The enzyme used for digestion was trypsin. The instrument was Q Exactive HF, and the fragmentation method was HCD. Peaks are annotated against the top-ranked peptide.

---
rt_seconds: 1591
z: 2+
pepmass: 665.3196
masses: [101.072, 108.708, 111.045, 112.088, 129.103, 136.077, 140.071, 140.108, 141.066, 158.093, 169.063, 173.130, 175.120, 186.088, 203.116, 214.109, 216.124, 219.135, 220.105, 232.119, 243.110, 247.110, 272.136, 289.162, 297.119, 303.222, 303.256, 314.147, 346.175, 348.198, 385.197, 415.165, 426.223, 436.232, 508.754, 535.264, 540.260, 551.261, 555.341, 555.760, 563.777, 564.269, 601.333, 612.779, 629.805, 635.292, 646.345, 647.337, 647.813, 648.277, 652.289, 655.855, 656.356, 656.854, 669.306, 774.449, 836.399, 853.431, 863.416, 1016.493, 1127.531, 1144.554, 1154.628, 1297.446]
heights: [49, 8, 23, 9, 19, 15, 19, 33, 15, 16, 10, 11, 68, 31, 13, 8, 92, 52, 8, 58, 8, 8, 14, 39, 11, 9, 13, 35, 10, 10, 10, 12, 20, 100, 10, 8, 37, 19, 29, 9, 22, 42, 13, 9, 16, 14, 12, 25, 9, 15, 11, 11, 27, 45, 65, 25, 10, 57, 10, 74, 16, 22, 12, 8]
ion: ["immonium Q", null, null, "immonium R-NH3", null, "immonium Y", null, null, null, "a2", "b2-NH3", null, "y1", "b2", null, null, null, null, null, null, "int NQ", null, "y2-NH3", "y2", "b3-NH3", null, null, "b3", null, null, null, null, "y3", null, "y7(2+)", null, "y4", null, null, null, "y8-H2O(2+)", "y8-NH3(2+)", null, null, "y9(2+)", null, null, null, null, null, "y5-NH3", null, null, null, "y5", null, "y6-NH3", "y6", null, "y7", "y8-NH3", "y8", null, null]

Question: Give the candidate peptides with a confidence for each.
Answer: ANQYK[Propionyl]ENHNR [0.90]

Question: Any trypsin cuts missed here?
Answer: It has none.

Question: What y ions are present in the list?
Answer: y1, y2, y3, y4, y5, y6, y7, y8 and y9.

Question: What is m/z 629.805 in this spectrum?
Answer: m/z 629.805: y9(2+), the last 9 residues (NQYKENHNR), charge 2+.